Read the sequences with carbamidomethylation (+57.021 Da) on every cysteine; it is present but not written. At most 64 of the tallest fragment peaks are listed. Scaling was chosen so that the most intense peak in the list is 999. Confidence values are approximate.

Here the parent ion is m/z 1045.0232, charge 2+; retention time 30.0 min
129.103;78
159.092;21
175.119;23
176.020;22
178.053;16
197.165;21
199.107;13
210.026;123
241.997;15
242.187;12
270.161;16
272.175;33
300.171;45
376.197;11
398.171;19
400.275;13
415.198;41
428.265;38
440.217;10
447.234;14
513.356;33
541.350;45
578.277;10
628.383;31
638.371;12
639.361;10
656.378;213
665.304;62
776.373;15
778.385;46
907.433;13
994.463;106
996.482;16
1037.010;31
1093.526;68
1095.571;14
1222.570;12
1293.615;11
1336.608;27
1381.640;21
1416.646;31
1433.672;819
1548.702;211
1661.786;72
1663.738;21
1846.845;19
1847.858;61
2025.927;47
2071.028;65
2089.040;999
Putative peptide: KIWLDPNEVSEISMANSR
How sure: 99%
Runners-up: none found
Mods: none
Elemental formula: C90H145N25O30S
Calculated mass: 2088.0310 Da
Mass error: +0.4 ppm
Matched intensity: 85%
Bond coverage: 15 of 17
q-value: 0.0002
Protein match: Ribosomal protein L19 (ACA1_174910, L8HJG1)
Location: 21-38
Species: Acanthamoeba castellanii
Precursor neutral mass: 2088.032 Da
Peak labels:
129.103;78 [unknown]
159.092;21 [immonium W]
175.119;23 [y1]
176.020;22 [unknown]
178.053;16 [unknown]
197.165;21 [unknown]
199.107;13 [unknown]
210.026;123 [unknown]
241.997;15 [unknown]
242.187;12 [b2]
270.161;16 [unknown]
272.175;33 [int. IW-CO]
300.171;45 [int. IW]
376.197;11 [y3]
398.171;19 [unknown]
400.275;13 [a3]
415.198;41 [int. WLD]
428.265;38 [b3]
440.217;10 [int. LDPN]
447.234;14 [y4]
513.356;33 [a4]
541.350;45 [b4]
578.277;10 [y5]
628.383;31 [a5]
638.371;12 [b5-H2O]
639.361;10 [b5-NH3]
656.378;213 [b5]
665.304;62 [y6]
776.373;15 [unknown]
778.385;46 [y7]
907.433;13 [y8]
994.463;106 [y9]
996.482;16 [unknown]
1037.010;31 [unknown]
1093.526;68 [y10]
1095.571;14 [b9]
1222.570;12 [y11]
1293.615;11 [unknown]
1336.608;27 [y12]
1381.640;21 [unknown]
1416.646;31 [y13-NH3]
1433.672;819 [y13]
1548.702;211 [y14]
1661.786;72 [y15]
1663.738;21 [unknown]
1846.845;19 [unknown]
1847.858;61 [y16]
2025.927;47 [unknown]
2071.028;65 [unknown]
2089.040;999 [precursor]

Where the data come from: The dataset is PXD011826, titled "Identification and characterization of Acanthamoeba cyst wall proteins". organism=Acanthamoeba castellanii str. Neff. Sample conditions: strain: Neff; material: purified mature cyst walls. For digestion, trypsin was used.